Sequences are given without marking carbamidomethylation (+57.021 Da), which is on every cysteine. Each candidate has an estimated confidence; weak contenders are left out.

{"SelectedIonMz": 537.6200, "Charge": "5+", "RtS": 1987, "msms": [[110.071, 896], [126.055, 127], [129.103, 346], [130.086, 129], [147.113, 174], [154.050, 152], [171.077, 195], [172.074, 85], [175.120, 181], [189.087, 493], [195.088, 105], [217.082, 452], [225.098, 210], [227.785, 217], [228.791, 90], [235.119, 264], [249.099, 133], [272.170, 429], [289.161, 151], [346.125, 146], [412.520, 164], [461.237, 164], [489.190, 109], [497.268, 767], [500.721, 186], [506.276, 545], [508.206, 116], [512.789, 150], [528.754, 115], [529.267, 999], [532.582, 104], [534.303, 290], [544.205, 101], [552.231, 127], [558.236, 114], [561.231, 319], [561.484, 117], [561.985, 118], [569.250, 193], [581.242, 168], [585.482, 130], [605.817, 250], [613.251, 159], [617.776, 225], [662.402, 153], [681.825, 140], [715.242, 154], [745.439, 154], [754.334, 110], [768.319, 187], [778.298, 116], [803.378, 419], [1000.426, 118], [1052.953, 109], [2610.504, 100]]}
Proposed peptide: SEEPHSEESHGDEPHGEESHGQEK (0.90)
Modified residues: none | Bonds covered: 9 of 23 | From protein: Paternally-expressed gene 3 protein (Peg3, Q3URU2) | Residues: 1044-1067
Peak assignments:
  110.071 Imm-H
  129.103 y1-H2O+
  130.086 y1-NH3+
  147.113 y1+
  189.087 a2+
  217.082 b2+
  346.125 b3+
  461.237 y4+
  500.721 y9++
  558.236 y15+++
  569.250 y10++
  617.776 y11++
  768.319 y14++
  778.298 b7-H2O+
  1000.426 y9+

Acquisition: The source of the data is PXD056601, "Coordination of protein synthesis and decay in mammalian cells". Taxonomy: Mus musculus. FASP digestion (TCEP reduction, iodoacetamide alkylation, trypsin/LysC), C18 StageTip desalting; nanoLC on 50 cm C18 column, 150 min gradient, Orbitrap Exploris 480, data-dependent HCD acquisition, label-free quantification. For digestion, trypsin was used. How were the spectra acquired? On Orbitrap Exploris 480, using HCD.